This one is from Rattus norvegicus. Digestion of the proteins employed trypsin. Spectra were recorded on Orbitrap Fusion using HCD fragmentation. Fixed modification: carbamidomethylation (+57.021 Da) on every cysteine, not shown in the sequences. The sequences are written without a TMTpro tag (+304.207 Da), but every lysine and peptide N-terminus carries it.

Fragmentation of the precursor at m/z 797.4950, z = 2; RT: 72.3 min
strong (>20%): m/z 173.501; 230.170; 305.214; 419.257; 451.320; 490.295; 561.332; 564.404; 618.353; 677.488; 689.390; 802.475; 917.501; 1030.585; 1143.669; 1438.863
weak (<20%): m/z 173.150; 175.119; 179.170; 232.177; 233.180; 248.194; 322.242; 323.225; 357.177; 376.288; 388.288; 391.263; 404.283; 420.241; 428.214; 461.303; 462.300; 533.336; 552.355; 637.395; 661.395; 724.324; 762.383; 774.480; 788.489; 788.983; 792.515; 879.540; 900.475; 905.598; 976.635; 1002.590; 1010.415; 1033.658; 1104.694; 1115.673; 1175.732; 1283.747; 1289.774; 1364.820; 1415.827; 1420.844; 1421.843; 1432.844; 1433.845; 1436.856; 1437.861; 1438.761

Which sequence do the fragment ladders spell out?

Converting the precursor at m/z 797.4950 (2+) to neutral mass gives 1592.975 Da.

y ladder as read from the C-terminus, with water plus a proton (19.018) as the base:
y1 451.320: +432.302 = K(+304.21)
y2 564.404: +113.084 = L/I
y3 677.488: +113.084 = L/I
y4 792.515: +115.027 = D
y5 905.598: +113.083 = L/I
y6 976.635: +71.037 = A
y7 1033.658: +57.023 = G
y8 1104.694: +71.036 = A
y9 1175.732: +71.038 = A
MH+ exceeds the last y ion by 418.25, corresponding to N with the terminal +304.21

The b ions, taken from the N-terminus, build up from a proton (1.007):
b1 419.257: +418.250 = N with the terminal +304.21
b2 490.295: +71.038 = A
b3 561.332: +71.037 = A
b4 618.353: +57.021 = G
b5 689.390: +71.037 = A
b6 802.475: +113.085 = L/I
b7 917.501: +115.026 = D
b8 1030.585: +113.084 = L/I
b9 1143.669: +113.084 = L/I
Going from the last b ion to the whole peptide (MH+ minus water): 432.30 = K(+304.21)

Peptide matched to the spectrum: NAAGALDLLK, computed mass 1592.975 Da. The masses do not tell L from I, so that choice is not read from the ladders.

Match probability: 0.99
Ion assignments: cleaved tag = 305.214, internal GALD = 357.177, a(1) = 391.263, b(1) = 419.257, y(1) = 451.320, a(2) = 462.300, b(2) = 490.295, a(3) = 533.336, b(3) = 561.332, y(2) = 564.404, b(4) = 618.353, a(5) = 661.395, y(3) = 677.488, b(5) = 689.390, a(6) = 774.480, prec-H2O²⁺ = 788.489, prec-NH3²⁺ = 788.983, y(4) = 792.515, b(6) = 802.475, b(7)-NH3 = 900.475, y(5) = 905.598, b(7) = 917.501, y(6) = 976.635, a(8) = 1002.590, b(8) = 1030.585, y(7) = 1033.658, y(8) = 1104.694, a(9) = 1115.673, b(9) = 1143.669, y(9) = 1175.732